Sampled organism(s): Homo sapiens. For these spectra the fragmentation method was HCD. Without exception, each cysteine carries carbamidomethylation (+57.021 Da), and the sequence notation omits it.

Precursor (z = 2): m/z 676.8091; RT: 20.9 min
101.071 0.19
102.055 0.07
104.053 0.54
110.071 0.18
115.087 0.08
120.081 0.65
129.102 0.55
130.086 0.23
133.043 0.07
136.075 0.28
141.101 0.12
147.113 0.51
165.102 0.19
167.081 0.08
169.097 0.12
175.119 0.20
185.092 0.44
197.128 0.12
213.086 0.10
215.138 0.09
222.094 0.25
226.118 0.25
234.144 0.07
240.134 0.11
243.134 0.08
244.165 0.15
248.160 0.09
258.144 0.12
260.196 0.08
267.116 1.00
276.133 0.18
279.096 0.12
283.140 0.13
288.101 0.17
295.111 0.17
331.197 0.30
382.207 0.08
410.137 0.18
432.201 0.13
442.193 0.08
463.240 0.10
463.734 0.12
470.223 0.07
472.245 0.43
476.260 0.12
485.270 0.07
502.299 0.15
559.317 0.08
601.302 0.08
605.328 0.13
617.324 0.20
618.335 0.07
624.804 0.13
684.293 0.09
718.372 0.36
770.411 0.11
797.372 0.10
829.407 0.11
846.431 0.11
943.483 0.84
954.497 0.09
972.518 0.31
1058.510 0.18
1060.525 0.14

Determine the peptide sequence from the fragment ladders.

In neutral form, the 2+ precursor at m/z 676.8091 has a mass of 1351.604 Da.

Beginning at water plus a proton (19.018), read the y ions from the C-terminus:
y1 147.113: +128.095 = K
y2 260.196: +113.083 = L/I
y4 502.299: +242.103 = possibly N + Q (order not shown)
y5 617.324: +115.025 = D
y6 718.372: +101.048 = T
y7 846.431: +128.059 = Q
y8 943.483: +97.052 = P
y9 1058.510: +115.027 = D
Remaining mass between the last y ion and MH+: 294.10 = possibly F + M(+15.99), or M + Y (order not shown)

b series | from N-terminus | start H+ (1.007):
b2 295.111: +294.104 = possibly F + M(+15.99), or M + Y (order not shown)
b3 410.137: +115.026 = D

Result: (294.104 Da)DPQTD(242.103 Da)LK, incomplete where a mass is shown. Read L as L or I.

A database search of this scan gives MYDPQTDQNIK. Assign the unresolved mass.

294.104 Da is MY, whose residues add up to 294.104.
242.103 Da is QN, whose residues add up to 242.102.
The whole peptide comes to 1351.608 Da, against 1351.604 measured.

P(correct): 99%
Peak labels:
267.116 a2
943.483 y8
129.102 y1-H2O
104.053 imm(M)
147.113 y1
185.092 int. DP-CO
472.245 y8^2
718.372 y6
136.075 imm(Y)
226.118 int. PQ
130.086 y1-NH3
617.324 y5
101.071 imm(Q)
410.137 b3
1058.510 y9
295.111 b2
502.299 y4
463.734 y8-NH3^2
279.096 int. YD
846.431 y7
829.407 y7-NH3
463.240 y8-H2O^2
213.086 int. DP
684.293 int. PQTDQN
442.193 int. DPQT
260.196 y2
485.270 y4-NH3